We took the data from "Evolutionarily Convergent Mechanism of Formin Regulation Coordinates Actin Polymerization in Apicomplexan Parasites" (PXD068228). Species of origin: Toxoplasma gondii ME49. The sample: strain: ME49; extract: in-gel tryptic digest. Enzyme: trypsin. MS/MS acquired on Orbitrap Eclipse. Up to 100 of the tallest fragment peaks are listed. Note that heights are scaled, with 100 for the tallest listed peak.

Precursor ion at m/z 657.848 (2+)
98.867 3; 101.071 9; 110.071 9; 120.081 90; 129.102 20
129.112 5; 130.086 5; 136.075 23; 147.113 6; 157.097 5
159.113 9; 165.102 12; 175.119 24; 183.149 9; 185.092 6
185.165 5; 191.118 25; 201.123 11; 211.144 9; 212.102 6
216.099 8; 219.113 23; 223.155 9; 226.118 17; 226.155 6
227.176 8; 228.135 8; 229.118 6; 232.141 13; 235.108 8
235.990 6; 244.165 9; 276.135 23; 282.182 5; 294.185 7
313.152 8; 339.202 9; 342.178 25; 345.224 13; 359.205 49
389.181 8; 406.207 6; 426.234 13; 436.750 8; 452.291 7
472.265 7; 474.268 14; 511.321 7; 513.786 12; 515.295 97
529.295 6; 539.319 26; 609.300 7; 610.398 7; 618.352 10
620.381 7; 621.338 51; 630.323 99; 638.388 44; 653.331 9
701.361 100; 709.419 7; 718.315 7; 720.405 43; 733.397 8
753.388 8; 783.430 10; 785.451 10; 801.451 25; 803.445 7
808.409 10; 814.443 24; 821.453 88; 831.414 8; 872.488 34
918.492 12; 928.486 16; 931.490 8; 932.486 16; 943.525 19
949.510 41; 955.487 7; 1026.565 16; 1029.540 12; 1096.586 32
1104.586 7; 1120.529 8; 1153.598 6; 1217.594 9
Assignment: AFFQTVFEIGR (confidence 99%)
Mods: none
Molecular formula: C63H91N15O16
Bond coverage: 9 of 10
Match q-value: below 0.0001
Source protein: Adenylosuccinate lyase, putative (TGME49_277760, A0A125YIR0)
Residues the ladder does not order: A1-F2
Explained peaks: 175.119 = y1 | 232.141 = y2 | 345.224 = y3 | 474.268 = y4 | 621.338 = y5 | 720.405 = y6 | 821.453 = y7 | 949.510 = y8 | 1096.586 = y9 | 219.113 = b2 | 803.445 = y7-H2O | 931.490 = y8-H2O | 932.486 = y8-NH3 | 191.118 = a2 | 101.071 = Q immonium | 120.081 = F immonium